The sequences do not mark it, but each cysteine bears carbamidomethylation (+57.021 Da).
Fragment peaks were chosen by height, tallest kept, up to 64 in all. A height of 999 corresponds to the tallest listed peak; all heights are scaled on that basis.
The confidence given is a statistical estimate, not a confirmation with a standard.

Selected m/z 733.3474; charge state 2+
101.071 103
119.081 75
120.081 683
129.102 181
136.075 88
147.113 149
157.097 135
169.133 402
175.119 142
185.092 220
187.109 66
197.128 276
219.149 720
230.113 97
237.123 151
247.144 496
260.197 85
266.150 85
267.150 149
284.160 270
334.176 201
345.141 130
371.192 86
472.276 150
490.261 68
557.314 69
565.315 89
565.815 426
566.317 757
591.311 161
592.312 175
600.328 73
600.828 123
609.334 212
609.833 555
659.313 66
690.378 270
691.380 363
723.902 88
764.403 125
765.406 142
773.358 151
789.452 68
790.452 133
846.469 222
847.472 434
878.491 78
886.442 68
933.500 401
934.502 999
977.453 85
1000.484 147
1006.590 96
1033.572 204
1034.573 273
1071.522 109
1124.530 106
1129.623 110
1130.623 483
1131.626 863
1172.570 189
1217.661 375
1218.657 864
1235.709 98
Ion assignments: imm. F = 120.081, y1-H2O = 129.102, y4 = 472.276, y1 = 147.113, y9 = 1124.530, imm. Q = 101.071, y2 = 260.197, y8 = 977.453
Proposed peptide: VNQFDNEFPDLK - strong
Molecular formula: C66H96N16O22; Calculated mass: 1464.6885 Da; Error: -5.6 ppm; Bond coverage: 5 of 11; Taxon: Bacteroides intestinalis; Precursor neutral mass: 1464.680 Da
Likely co-fragmented peptide: FVSPVSGVVTSVER (2+), giving y1 = 175.119, b2 = 247.144, b3 = 334.176, y4 = 490.261, y5 = 591.311, y6 = 690.378, y8 = 846.469, y9 = 933.500, y11 = 1129.623

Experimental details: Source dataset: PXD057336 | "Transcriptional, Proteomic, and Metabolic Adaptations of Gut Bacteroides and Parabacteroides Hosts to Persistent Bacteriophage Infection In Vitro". For digestion, trypsin was used. Fragmentation by HCD; spectra measured on Orbitrap Exploris 480.